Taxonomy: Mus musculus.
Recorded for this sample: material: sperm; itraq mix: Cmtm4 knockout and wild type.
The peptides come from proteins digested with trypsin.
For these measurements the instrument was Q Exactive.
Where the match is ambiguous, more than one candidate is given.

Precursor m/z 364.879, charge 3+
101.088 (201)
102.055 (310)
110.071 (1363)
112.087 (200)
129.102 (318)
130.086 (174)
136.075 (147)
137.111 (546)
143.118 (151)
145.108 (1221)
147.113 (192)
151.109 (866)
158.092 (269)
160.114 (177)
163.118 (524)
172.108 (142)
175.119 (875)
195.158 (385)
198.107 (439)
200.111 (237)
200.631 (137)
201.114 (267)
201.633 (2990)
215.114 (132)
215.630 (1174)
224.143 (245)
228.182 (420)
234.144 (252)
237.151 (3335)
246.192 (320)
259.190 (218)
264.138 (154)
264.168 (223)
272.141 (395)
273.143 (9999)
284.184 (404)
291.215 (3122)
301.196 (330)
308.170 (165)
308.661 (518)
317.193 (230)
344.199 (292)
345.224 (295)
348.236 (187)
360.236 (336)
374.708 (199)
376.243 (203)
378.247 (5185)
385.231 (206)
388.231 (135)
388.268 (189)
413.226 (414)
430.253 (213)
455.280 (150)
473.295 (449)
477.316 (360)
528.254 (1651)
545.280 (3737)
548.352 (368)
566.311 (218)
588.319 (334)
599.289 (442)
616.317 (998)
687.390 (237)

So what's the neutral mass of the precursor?
Computed: 1091.615 Da. Method: (m/z − 1.00728) × 3.

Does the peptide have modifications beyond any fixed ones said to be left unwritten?
Yes, it carries an iTRAQ 4-plex tag on the N-terminus and an iTRAQ 4-plex tag on K7.

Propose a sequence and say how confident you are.
[+144.1021]-REDAVSK[+144.1021]
Assignment confidence: high, 99%

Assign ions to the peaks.
273.143 [b3++]; 378.247 [y2+]; 545.280 [b3+]; 291.215 [y1+]; 528.254 [b3-NH3+]; 145.108 [intact tag]; 215.630 [b2++]; 616.317 [b4+]; 151.109 [b1++]; 308.661 [b4++]; 599.289 [b4-NH3+]; 413.226 [b2-NH3+]; 548.352 [y4+]; 477.316 [y3+]; 360.236 [y2-H2O+]; 588.319 [a4+]; 102.055 [immonium E]; 430.253 [b2+]; 112.087 [immonium R-NH3]; 264.138 [b3-H2O++]